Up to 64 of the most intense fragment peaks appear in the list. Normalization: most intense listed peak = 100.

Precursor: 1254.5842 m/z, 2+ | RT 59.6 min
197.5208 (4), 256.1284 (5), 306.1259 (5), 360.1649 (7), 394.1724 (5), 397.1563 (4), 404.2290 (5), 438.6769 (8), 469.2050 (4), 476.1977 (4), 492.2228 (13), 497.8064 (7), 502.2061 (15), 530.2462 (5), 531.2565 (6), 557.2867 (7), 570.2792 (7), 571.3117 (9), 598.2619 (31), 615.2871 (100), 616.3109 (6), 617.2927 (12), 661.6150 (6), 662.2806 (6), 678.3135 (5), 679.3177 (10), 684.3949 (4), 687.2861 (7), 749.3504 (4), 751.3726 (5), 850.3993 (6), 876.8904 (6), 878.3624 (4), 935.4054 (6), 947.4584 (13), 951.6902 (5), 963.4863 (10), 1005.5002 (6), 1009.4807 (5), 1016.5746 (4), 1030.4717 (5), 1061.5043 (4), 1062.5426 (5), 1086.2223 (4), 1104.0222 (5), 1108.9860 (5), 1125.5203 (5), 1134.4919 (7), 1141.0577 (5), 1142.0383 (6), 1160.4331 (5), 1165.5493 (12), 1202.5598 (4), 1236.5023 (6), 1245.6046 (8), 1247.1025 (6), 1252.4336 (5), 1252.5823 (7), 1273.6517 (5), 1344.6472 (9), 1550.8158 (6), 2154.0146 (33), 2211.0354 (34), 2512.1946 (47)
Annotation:
y4 492.22
y6 678.31
y7 749.35
y8 850.40
y9 963.49
y11 1165.55
y12 1252.58
y18^2+ 947.46
b4 502.21
b5 615.29
y10-NH3 1061.50
b5-NH3 598.26
b10-H2O 1125.52
a3 360.16
parent-H2O^2+ 1245.60
Rank 1: NLC(cam)NIPC(cam)SALLSSDITASVNC(cam)AK (prob. 90%)
Chemical formula: C102H174N30O37S3
Share of listed intensity explained: 39%
Taxon: Gallus gallus
Residues whose order the peaks leave open: N1-N4, P6-L11, S13-D14, S18-V19, N20-K23

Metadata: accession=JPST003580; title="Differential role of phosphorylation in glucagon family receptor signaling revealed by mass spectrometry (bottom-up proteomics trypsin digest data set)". Organism(s): Homo sapiens. Recorded for this sample: strain: FreeStyle 293-F; material: cells; treatment: glucagon (1-29); dose: 1 µM; time: 10 min. The digest was prepared with trypsin.